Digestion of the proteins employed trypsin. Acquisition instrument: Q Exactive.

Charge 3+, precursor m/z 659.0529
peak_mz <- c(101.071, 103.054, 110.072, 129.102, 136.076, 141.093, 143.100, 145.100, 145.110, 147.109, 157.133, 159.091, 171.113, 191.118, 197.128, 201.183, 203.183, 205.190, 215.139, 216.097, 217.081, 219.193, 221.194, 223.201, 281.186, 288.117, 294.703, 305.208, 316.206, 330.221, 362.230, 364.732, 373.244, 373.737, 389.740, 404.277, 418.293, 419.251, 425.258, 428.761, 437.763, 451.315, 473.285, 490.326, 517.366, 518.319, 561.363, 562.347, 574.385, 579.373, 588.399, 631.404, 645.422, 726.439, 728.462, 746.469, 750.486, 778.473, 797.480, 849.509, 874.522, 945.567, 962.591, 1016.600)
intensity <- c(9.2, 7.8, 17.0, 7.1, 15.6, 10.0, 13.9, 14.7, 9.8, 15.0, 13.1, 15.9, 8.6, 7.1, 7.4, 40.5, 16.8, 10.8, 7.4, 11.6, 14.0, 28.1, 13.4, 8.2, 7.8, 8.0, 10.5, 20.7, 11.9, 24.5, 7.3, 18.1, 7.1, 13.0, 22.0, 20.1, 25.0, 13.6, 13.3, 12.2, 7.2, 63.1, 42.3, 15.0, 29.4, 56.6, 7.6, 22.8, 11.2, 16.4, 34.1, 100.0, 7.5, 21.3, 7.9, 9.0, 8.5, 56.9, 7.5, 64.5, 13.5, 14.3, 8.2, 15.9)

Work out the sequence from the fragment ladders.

The precursor ion (m/z 659.0529, charge 3+) has a neutral mass of 1974.137 Da.

We read the y series from the C-terminus, starting from water plus a proton (19.018):
y1 451.315: +432.297 = K(+304.21)
y2 579.373: +128.058 = Q
y3 726.439: +147.066 = F
y4 797.480: +71.041 = A
How far from the last y ion to MH+? 1177.66 = a stretch of undetermined residues

b series, read from the N-terminus, beginning at a proton (1.007):
b1 362.230: +361.223 = G with the terminal +304.21
b2 419.251: +57.021 = G
b3 518.319: +99.068 = V
b4 631.404: +113.085 = L/I
b5 778.473: +147.069 = F
b6 849.509: +71.036 = A
b7 962.591: +113.082 = L/I

Given the precursor mass, the b ion at 962.591 and the y ion at 797.480 break bonds that are 216.08 apart: perhaps D + T, or E + S (order unknown)

These singly charged ions give only part of the sequence: (+304.21)-GGVLFAL{216.08}AFQK(+304.21). L stands for leucine or isoleucine, which have the same mass.

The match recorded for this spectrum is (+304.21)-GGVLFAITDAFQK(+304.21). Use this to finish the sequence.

The gap of 216.08 is TD, calculated 216.075.
The peptide's calculated mass is 1974.140 Da.

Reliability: confident
Peaks accounted for:
- 101.071: immonium Q
- 288.117: int. TDA
- 305.208: whole tag
- 362.230: b1
- 419.251: b2
- 451.315: y1
- 490.326: a3
- 518.319: b3
- 561.363: y2-H2O
- 562.347: y2-NH3
- 579.373: y2
- 631.404: b4
- 726.439: y3
- 778.473: b5
- 797.480: y4
- 849.509: b6
- 962.591: b7
Further peaks fit a co-eluting peptide: (+304.21)-LVAASQAALGL, 2+, precursor 659.40. Ions: y4 373.244, b3 588.399, b5 746.469, b6 874.522, b8 1016.600